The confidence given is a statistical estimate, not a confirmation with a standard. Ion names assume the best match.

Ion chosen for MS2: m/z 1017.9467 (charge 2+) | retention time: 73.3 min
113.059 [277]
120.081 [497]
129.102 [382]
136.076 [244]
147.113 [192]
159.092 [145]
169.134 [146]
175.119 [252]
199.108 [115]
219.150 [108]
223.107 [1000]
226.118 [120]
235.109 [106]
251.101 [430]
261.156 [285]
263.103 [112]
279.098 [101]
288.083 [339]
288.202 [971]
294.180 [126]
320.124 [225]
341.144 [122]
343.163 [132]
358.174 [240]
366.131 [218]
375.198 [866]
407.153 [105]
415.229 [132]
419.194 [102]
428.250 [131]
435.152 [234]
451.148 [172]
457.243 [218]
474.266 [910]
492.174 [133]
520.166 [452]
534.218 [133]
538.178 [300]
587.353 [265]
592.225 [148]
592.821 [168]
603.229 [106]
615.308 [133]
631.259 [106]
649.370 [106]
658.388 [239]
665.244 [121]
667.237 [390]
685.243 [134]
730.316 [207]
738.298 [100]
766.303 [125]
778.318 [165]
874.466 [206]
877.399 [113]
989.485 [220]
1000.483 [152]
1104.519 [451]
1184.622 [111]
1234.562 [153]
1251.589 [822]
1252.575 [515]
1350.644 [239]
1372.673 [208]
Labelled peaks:
147.113  y1
261.156  y2
375.198  y3
474.266  y4
587.353  y5
658.388  y6
874.466  y8
989.485  y9
1104.519  y10
1251.589  y11
1350.644  y12
251.101  b2
366.131  b3
538.178  b5
685.243  b6
129.102  y1-H2O
358.174  y3-NH3
457.243  y4-NH3
1234.562  y11-NH3
520.166  b5-H2O
667.237  b6-H2O
766.303  b7-H2O
223.107  a2
235.109  internal DF-CO
263.103  internal DF
279.098  internal YD
288.083  internal DGD
320.124  internal GDF
419.194  internal GDFV
435.152  internal DGDF
451.148  internal YDGD
120.081  F immonium
136.076  Y immonium
Candidate: SYDGDFVFDDSEAIVNNK
Reliability: high, 99%
Modified residues: none; Chemical formula: C89H127N21O34; Theoretical neutral mass: 2033.8854 Da; Precursor error: -3.2 ppm; Share of listed intensity explained: 66%; Backbone bonds with an ion: 14 of 17; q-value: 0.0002; Protein: Protein O-mannosyl-transferase TMTC4 (TMTC4, Q5T4D3); Order not shown by the fragments: S1-Y2, G4-D5, S11-E12

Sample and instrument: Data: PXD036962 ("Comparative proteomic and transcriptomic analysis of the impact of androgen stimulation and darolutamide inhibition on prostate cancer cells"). Sample organism: Homo sapiens. Conditions of this sample: strain: VCaP; material: prostate cancer cell line. Digestion: trypsin. Mass spectrometer Q Exactive Plus, fragmentation HCD.